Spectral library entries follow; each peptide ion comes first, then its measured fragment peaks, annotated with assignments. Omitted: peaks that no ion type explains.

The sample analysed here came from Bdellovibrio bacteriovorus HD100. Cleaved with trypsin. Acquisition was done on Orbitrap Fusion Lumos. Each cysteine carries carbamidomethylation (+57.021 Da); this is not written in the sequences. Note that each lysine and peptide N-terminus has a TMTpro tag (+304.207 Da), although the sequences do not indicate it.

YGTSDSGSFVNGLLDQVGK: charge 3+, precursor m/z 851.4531
120.080 17 immonium F
229.117 2 int. LD
244.092 4 int. DQ
271.139 4 int. VNG
285.155 8 int. NGL
305.214 4 intact tag
357.175 5 int. LDQ
451.320 13 y1
468.277 9 b1
508.341 100 y2
607.409 32 y3
626.346 10 b3
713.378 6 b4
718.441 9 y4-NH3
735.469 10 y4
828.404 17 b5
832.485 2 y5-H2O
833.474 2 y5-NH3
915.436 7 b6
945.568 1 y6-H2O
954.446 2 b7-H2O
963.578 13 y6
972.456 7 b7
1031.498 2 a8
1041.478 25 b8-H2O
1059.489 22 b8
1133.683 3 y8
1178.565 5 a9
1188.549 8 b9-H2O
1206.556 18 b9
1247.724 3 y9
1277.630 2 a10
1305.625 13 b10
1419.669 5 b11
1476.692 6 b12
1589.779 2 b13
Probability correct: 99%

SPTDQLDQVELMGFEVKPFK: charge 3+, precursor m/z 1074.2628
244.092 9 int. DQ
305.213 18 intact tag
357.176 7 int. DQL
364.250 7 a1
392.245 54 b1
451.318 24 y1
564.372 15 y4²⁺
590.346 10 b3
598.388 8 y2
613.909 6 y5²⁺
670.303 9 int. PTDQLD
695.438 100 y3
705.371 39 b4
751.964 7 y7²⁺
780.477 12 y8²⁺
808.489 7 int. FEVK
833.426 23 b5
845.995 11 y9²⁺
946.517 20 b6
967.060 8 y11²⁺
1061.546 26 b7
1068.585 9 parent-NH3³⁺
1127.747 27 y4
1189.600 18 b8
1263.671 13 b17²⁺
1264.167 26 b17²⁺ M+1
1288.671 13 b9
1417.711 18 b10
1530.812 25 b11
1559.946 15 y8
Probability correct: 99%

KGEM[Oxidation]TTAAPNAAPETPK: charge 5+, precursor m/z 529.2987
274.690 47 y2²⁺
283.140 22 int. APN
328.150 15 int. PET
354.177 20 int. AAPN
369.262 14 b1²⁺
429.255 12 y5-H2O²⁺
451.320 100 y1
462.292 31 b3²⁺
548.373 79 y2
627.858 11 b6-H2O²⁺
636.862 14 b6²⁺
672.378 34 b7²⁺
707.895 48 b8²⁺
813.449 8 b10²⁺
875.516 18 y5
Probability correct: 99%

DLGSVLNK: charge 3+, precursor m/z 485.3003
228.133 3 int. LN
283.184 2 y2²⁺
305.214 21 intact tag
420.238 22 b1
451.320 43 y1
533.326 17 b2
548.336 16 y2-NH3
565.363 85 y2
590.346 33 b3
649.383 25 a4
659.368 65 b4-H2O
661.418 4 y3-NH3
677.378 100 b4
678.448 20 y3
748.454 16 a5
758.435 20 b5-H2O
776.447 40 b5
889.535 3 b6
Probability correct: 99%

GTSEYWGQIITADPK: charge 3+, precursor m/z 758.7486
136.075 22 immonium Y
159.091 30 immonium W
274.691 5 y2²⁺
288.118 5 int. TAD
305.214 9 intact tag
372.165 11 int. WGQ
451.319 29 y1
548.373 100 y2
663.400 15 y3
679.357 30 b4
734.435 9 y4
814.425 5 a5
835.486 13 y5
842.419 90 b5
948.567 6 y6
1000.500 4 a6
1028.499 10 b6
1085.521 12 b7
1213.578 15 b8
1326.665 6 b9
Probability correct: 99%